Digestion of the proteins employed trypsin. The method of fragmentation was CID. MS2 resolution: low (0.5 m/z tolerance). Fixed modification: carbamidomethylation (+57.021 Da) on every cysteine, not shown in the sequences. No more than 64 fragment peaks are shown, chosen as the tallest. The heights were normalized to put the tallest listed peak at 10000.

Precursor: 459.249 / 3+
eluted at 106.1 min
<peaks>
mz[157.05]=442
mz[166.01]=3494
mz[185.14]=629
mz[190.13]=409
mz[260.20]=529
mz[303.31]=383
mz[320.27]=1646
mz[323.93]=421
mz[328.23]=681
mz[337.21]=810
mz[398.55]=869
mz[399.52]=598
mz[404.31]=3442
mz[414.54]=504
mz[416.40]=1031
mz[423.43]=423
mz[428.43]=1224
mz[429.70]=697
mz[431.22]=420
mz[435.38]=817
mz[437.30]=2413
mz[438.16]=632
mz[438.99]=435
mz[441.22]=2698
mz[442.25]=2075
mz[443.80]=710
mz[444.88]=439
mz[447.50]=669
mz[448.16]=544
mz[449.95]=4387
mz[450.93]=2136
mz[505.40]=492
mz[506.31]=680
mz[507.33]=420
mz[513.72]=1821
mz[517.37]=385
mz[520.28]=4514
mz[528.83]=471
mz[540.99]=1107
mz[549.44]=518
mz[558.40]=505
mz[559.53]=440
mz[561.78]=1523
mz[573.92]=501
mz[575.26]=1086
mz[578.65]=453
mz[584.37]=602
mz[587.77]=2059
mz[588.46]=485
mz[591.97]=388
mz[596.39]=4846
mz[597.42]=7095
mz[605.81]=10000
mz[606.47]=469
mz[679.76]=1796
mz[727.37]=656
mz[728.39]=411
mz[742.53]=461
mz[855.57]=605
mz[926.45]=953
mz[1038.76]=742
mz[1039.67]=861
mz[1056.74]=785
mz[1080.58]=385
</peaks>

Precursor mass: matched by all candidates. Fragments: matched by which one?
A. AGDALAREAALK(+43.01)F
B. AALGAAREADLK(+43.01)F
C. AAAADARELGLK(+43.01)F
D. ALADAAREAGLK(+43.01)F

D, namely ALADAAREAGLK(+43.01)F. Matched ions (b and y): 12 for A, 7 for B, 9 for C and 15 for D.

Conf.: high, 90%
Peak annotations: 166.01 = y1 | 337.21 = y2 | 449.95 = y3 | 596.39 = y11^2 | 185.14 = b2 | 435.38 = b9^2 | 926.45 = b10 | 1039.67 = b11 | 520.28 = b11^2 | 605.81 = b12^2 | 404.31 = b12^3 | 320.27 = y2-NH3 | 157.05 = a2 | 587.77 = y11-NH3^2 or y11-H2O^2